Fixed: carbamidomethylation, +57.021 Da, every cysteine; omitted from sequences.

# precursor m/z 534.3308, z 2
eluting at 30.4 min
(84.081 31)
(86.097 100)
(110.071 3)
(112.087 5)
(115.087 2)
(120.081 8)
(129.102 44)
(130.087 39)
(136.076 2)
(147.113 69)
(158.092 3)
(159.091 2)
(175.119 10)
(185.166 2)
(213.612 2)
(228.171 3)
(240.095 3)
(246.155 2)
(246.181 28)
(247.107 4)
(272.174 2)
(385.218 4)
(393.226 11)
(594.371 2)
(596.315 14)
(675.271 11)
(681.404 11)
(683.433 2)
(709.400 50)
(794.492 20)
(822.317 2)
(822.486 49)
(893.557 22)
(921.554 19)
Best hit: IDRPNLLVK
Posterior probability: 0.99
Alternative assignments: -
Modified residues: none
Chemical formula: C48H86N14O13
Intensity explained: 88%
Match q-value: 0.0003
Assignments:
imm K-NH3	84.081
imm L/I	86.097
imm R-NH3	112.087
y(1)-H2O	129.102
y(1)-NH3	130.087
y(1)	147.113
y(2)-H2O	228.171
y(2)	246.181
b(3)	385.218
b(5)	596.315
a(6)	681.404
y(6)	683.433
b(6)	709.400
a(7)	794.492
b(7)	822.486
a(8)	893.557
b(8)	921.554

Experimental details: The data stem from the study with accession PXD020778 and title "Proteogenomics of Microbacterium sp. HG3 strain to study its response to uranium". Sample origin: Microbacterium sp. Conditions of this sample: strain: HG3. Digestion of the proteins employed trypsin. Analysis was carried out on Q Exactive HF.